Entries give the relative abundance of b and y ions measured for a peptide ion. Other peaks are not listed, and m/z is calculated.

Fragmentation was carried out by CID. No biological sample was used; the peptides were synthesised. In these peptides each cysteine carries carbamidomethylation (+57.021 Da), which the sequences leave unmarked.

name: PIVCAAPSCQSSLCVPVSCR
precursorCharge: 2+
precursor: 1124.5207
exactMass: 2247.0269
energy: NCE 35
peak_list:
  1938.829: 4  # y17
  1913.892: 2  # b18
  1826.860: 8  # b17
  1778.798: 7  # y16
  1727.791: 1  # b16
  1707.761: 18  # y15
  1636.724: 100  # y14
  1630.739: 51  # b15
  1539.671: 7  # y13
  1531.670: 8  # b14
  1452.639: 5  # y12
  1371.640: 8  # b13
  1292.609: 4  # y11
  1258.555: 3  # b12
  1171.523: 5  # b11
  1164.550: 8  # y10
  1084.491: 8  # b10
  1077.518: 9  # y9
  1075.994: 3  # y19^2+
  1019.452: 9  # y18^2+
  990.486: 8  # y8
  969.918: 4  # y17^2+
  956.433: 3  # b9
  889.903: 1  # y16^2+
  877.402: 17  # y7
  854.384: 3  # y15^2+
  818.866: 8  # y14^2+
  796.402: 3  # b8
  770.339: 1  # y13^2+
  726.823: 1  # y12^2+
  717.371: 10  # y6
  709.370: 1  # b7
  646.808: 1  # y11^2+
  618.303: 68  # y5
  612.317: 20  # b6
  541.280: 5  # b5
  521.250: 2  # y4
  470.243: 2  # b4
  422.182: 5  # y3
  335.150: 1  # y2

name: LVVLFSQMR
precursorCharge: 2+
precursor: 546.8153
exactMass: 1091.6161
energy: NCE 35
peak_list:
  979.539: 1  # y8
  918.512: 8  # b8
  880.471: 86  # y7
  787.471: 14  # b7
  781.403: 52  # y6
  668.318: 81  # y5
  659.413: 10  # b6
  572.381: 20  # b5
  521.250: 43  # y4
  490.273: 13  # y8^2+
  440.739: 31  # y7^2+
  434.218: 24  # y3
  425.312: 100  # b4
  391.205: 3  # y6^2+
  312.228: 32  # b3
  306.159: 15  # y2
  261.129: 6  # y4^2+
  213.160: 34  # b2
  175.119: 4  # y1

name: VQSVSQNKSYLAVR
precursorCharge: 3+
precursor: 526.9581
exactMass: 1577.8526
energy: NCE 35
peak_list:
  1165.632: 1  # y10
  1121.559: 1  # b10
  1078.600: 1  # y9
  958.495: 1  # b9
  950.542: 1  # y8
  871.463: 1  # b8
  836.499: 1  # y7
  743.368: 1  # b7
  740.399: 6  # y13^2+
  708.404: 2  # y6
  676.370: 100  # y12^2+
  653.344: 1  # b12^2+
  632.854: 9  # y11^2+
  629.325: 1  # b6
  621.372: 1  # y5
  617.825: 1  # b11^2+
  583.320: 7  # y10^2+
  561.283: 1  # b10^2+
  539.804: 1  # y9^2+
  501.267: 1  # b5
  479.751: 1  # b9^2+
  475.775: 1  # y8^2+
  458.309: 4  # y4
  436.235: 1  # b8^2+
  418.753: 1  # y7^2+
  414.235: 1  # b4
  354.706: 1  # y6^2+
  345.224: 2  # y3
  315.166: 1  # b3
  311.190: 1  # y5^2+
  274.187: 1  # y2
  228.134: 8  # b2
  175.119: 1  # y1
  173.116: 1  # y3^2+

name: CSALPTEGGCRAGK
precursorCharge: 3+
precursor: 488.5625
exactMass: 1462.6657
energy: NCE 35
peak_list:
  1033.408: 1  # b10
  1032.489: 1  # y10
  935.436: 1  # y9
  873.377: 1  # b9
  834.389: 3  # y8
  816.356: 1  # b8
  759.334: 3  # b7
  705.346: 8  # y7
  659.287: 5  # b13^2+
  652.325: 26  # y13^2+
  648.325: 7  # y6
  630.777: 4  # b12^2+
  630.292: 4  # b6
  608.809: 100  # y12^2+
  595.258: 2  # b11^2+
  591.303: 4  # y5
  573.290: 40  # y11^2+
  529.244: 1  # b5
  516.748: 94  # y10^2+
  468.222: 15  # y9^2+
  432.191: 18  # b4
  431.272: 12  # y4
  417.698: 6  # y8^2+
  353.177: 14  # y7^2+
  324.666: 3  # y6^2+
  319.107: 23  # b3
  296.155: 1  # y5^2+
  275.171: 2  # y3
  248.070: 9  # b2
  216.140: 1  # y4^2+
  204.134: 1  # y2
  147.113: 2  # y1
  138.089: 1  # y3^2+

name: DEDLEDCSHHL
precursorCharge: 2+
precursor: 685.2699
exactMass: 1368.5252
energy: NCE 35
peak_list:
  1238.438: 2  # b10
  1125.463: 21  # y9
  1101.379: 7  # b9
  1010.436: 25  # y8
  964.320: 3  # b8
  897.352: 100  # y7
  877.288: 5  # b7
  768.309: 84  # y6
  717.257: 9  # b6
  653.282: 42  # y5
  627.756: 32  # y10^2+
  619.723: 31  # b10^2+
  602.230: 14  # b5
  563.235: 62  # y9^2+
  551.193: 1  # b9^2+
  505.722: 27  # y8^2+
  493.252: 12  # y4
  473.188: 16  # b4
  449.180: 4  # y7^2+
  406.220: 7  # y3
  384.658: 1  # y6^2+
  360.104: 57  # b3
  327.145: 1  # y5^2+
  269.161: 7  # y2
  245.077: 14  # b2

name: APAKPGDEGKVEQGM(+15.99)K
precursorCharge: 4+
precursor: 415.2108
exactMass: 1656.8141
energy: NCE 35
peak_list:
  1021.498: 1  # y9
  892.456: 1  # y8
  823.394: 1  # b9
  766.373: 1  # b8
  745.369: 1  # y14^2+
  709.851: 1  # y13^2+
  707.339: 1  # y6
  682.844: 1  # b14^2+
  654.333: 1  # b13^2+
  645.803: 32  # y12^2+
  637.330: 1  # b7
  608.271: 1  # y5
  597.277: 1  # y11^2+
  590.304: 1  # b12^2+
  568.766: 1  # y10^2+
  529.600: 100  # y15^3+
  525.783: 1  # b11^2+
  522.303: 1  # b6
  511.253: 3  # y9^2+
  504.577: 1  # b15^3+
  497.249: 79  # y14^3+
  479.228: 1  # y4
  476.248: 3  # b10^2+
  473.570: 4  # y13^3+
  455.565: 1  # b14^3+
  446.731: 4  # y8^2+
  430.871: 2  # y12^3+
  393.872: 1  # b12^3+
  383.690: 1  # b8^2+
  379.513: 1  # y10^3+
  368.229: 1  # b4
  354.173: 1  # y6^2+
  351.170: 1  # y3
  341.171: 1  # y9^3+
  319.169: 1  # b7^2+
  317.835: 1  # b10^3+
  304.639: 1  # y5^2+
  298.157: 1  # y8^3+
  294.148: 1  # y2
  279.150: 1  # y7^3+
  240.134: 1  # b3
  240.118: 1  # y4^2+
  169.097: 4  # b2
  147.578: 1  # y2^2+
  147.113: 1  # y1

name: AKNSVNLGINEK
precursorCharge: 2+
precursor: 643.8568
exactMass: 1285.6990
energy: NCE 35
peak_list:
  1140.601: 11  # b11
  1087.574: 100  # y10
  1011.558: 11  # b10
  973.531: 34  # y9
  897.515: 79  # b9
  886.499: 28  # y8
  787.431: 64  # y7
  784.431: 5  # b8
  727.410: 12  # b7
  673.388: 20  # y6
  614.326: 16  # b6
  608.338: 20  # y11^2+
  570.804: 8  # b11^2+
  560.304: 43  # y5
  544.291: 6  # y10^2+
  503.282: 8  # y4
  500.283: 15  # b5
  487.269: 5  # y9^2+
  449.261: 1  # b9^2+
  401.214: 4  # b4
  390.198: 50  # y3
  364.208: 1  # b7^2+
  337.198: 2  # y6^2+
  314.182: 7  # b3
  276.155: 3  # y2
  200.139: 12  # b2